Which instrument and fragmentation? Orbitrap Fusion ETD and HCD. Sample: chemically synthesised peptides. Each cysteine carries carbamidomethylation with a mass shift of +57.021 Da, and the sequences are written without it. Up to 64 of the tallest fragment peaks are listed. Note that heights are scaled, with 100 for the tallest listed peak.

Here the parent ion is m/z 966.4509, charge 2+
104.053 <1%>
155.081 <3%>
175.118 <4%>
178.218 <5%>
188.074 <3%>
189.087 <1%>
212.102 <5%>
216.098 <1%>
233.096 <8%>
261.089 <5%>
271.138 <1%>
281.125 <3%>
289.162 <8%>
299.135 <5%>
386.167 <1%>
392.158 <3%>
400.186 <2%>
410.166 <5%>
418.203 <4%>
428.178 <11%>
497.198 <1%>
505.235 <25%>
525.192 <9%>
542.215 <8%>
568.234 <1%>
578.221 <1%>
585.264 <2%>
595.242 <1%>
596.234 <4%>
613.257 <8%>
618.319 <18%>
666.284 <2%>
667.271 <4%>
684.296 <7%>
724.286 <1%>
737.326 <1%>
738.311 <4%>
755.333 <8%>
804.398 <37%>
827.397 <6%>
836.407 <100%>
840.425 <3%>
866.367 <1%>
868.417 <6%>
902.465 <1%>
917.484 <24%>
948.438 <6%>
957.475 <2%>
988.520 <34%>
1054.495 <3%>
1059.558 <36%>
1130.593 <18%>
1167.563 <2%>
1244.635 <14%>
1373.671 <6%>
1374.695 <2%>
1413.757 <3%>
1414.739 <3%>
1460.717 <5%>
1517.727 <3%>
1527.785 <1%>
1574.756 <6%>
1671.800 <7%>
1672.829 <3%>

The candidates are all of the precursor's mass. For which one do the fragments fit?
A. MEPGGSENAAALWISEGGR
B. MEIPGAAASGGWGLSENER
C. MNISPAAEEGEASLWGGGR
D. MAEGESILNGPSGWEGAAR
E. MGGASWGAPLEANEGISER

Answer: A (MEPGGSENAAALWISEGGR). Matched b and y ions per candidate: 18 for A, 6 for B, 2 for C, 2 for D and 2 for E.

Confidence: firm, 99%
Marked peaks:
mz,ion
104.053,M immonium
155.081,int PG
175.118,y(1)+
212.102,int PGG
233.096,a(2)+
261.089,b(2)+
289.162,y(3)+
299.135,int PGGS
386.167,int ENAA
418.203,y(4)+
428.178,int PGGSE
505.235,y(5)+
542.215,int PGGSEN
618.319,y(6)+
804.398,y(7)+
827.397,y(17)-H2O++
836.407,y(17)++
917.484,y(8)+
988.520,y(9)+
1059.558,y(10)+
1130.593,y(11)+
1244.635,y(12)+
1373.671,y(13)+
1374.695,y(13)+ 13C
1460.717,y(14)+
1517.727,y(15)+
1574.756,y(16)+
1671.800,y(17)+
1672.829,y(17)+ 13C